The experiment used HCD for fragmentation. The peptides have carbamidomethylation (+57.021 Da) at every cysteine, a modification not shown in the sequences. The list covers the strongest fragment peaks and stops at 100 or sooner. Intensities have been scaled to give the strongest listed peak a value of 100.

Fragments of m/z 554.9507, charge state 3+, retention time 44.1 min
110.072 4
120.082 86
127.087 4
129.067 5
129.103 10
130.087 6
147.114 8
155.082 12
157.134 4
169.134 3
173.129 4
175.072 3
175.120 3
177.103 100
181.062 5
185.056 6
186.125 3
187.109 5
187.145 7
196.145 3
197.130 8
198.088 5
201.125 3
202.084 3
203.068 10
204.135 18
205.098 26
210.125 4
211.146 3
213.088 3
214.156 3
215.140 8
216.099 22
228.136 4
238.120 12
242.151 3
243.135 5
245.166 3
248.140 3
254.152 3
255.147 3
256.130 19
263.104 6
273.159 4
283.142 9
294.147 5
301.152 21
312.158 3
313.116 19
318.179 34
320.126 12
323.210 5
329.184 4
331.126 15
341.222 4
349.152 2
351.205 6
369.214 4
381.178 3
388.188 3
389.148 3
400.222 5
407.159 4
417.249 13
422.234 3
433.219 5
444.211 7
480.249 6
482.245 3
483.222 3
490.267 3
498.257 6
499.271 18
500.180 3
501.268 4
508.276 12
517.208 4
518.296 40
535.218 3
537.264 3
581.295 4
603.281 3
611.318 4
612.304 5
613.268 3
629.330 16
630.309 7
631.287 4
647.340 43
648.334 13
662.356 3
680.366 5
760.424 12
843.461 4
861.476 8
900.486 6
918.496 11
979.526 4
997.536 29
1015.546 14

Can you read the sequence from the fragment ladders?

With a charge of 3+, the precursor at m/z 554.9507 amounts to 1661.830 Da as a neutral molecule.

y ladder, read from the C-terminal end, beginning with water plus a proton (19.018):
y1 147.114: +128.096 = K
y2 204.135: +57.021 = G
y3 318.179: +114.044 = N
y4 417.249: +99.070 = V
y5 518.296: +101.047 = T
y6 647.340: +129.044 = E
y7 760.424: +113.084 = L/I
y8 861.476: +101.052 = T
y9 918.496: +57.020 = G
y10 1015.546: +97.050 = P
Last y -> MH+ (whole peptide): 647.29 = residues left unassigned

Here is the b series, read from the N-terminus and starting from a proton (1.007):
b2 205.098: +204.091 = maybe F + G; order not shown
b3 320.126: +115.028 = D
b4 407.159: +87.033 = S
b5 535.218: +128.059 = Q

Given the precursor mass, the b ion at 535.218 and the y ion at 1015.546 break bonds that are 113.08 apart: L/I

Sequence with mass gaps: <204.091>DSQLPGTLETVNGK. Any L could be I.

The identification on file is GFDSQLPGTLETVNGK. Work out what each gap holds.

- GF: calculated 204.090, observed 204.091
Its calculated mass is 1661.826 Da, and the precursor gives 1661.830.

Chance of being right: 0.99
Assigned peaks:
mz,ion
177.103,a2
120.082,Imm-F
647.340,y6
518.296,y5
318.179,y3
997.536,y10-H2O
205.098,b2
216.099,int(SQ)
301.152,y3-NH3
256.130,int(PGT)
313.116,int(DSQ-H2O)
204.135,y2
499.271,y10-H2O++
629.330,y6-H2O
331.126,int(DSQ)
1015.546,y10
417.249,y4
238.120,int(PGT-H2O)
508.276,y10++
760.424,y7
155.082,int(PG)
320.126,b3
918.496,y9
203.068,int(DS)
129.103,y1-H2O
861.476,y8
147.114,y1
197.130,int(TL-H2O)
215.140,int(TL)
444.211,int(DSQL)
187.145,int(TL-CO)
630.309,y6-NH3
900.486,y9-H2O
263.104,int(FD)
130.087,y1-NH3
498.257,int(PGTLE)
185.056,int(DS-H2O)
400.222,y4-NH3
243.135,int(LE)
187.109,y2-NH3
198.088,int(SQ-H2O)
173.129,int(TV-CO)
369.214,int(LPGT)
407.159,b4
127.087,int(PG-CO)
843.461,y8-H2O
501.268,y5-NH3
329.184,int(SQL)
517.208,b5-H2O
186.125,y2-H2O
242.151,int(QL)
175.072,int(DS-CO)
535.218,b5
422.234,y8-H2O++
214.156,int(QL-CO)
211.146,int(LP)
389.148,b4-H2O
201.125,int(TV)